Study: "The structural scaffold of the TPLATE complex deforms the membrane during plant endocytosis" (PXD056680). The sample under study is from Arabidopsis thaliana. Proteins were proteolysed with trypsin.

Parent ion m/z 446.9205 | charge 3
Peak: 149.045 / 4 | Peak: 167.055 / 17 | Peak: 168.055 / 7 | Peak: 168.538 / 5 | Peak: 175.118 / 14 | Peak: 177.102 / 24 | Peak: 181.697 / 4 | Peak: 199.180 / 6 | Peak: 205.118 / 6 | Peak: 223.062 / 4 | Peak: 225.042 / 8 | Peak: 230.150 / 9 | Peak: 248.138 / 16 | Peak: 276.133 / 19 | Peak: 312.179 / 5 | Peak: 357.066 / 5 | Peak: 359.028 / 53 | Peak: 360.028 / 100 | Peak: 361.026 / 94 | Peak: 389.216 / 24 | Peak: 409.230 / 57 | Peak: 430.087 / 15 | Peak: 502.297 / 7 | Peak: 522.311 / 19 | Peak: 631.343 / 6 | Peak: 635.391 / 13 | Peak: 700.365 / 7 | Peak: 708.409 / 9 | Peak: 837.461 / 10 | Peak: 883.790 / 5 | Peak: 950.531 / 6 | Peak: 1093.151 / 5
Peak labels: 175.118 y1 +R; 312.179 y2 +H; 409.230 y3 +P; 205.118 y3++; 522.311 y4 +L; 708.409 y6 +SV; 837.461 y7 +E; 950.531 y8 +L; 276.133 b2 +(cam)-FA; 389.216 b3 +I; 502.297 b4 +L; 631.343 b5 +E; 700.365 b6-H2O; 177.102 a1; 248.138 a2
Assignment: (cam)-FAILESVLPHR - likely, 70%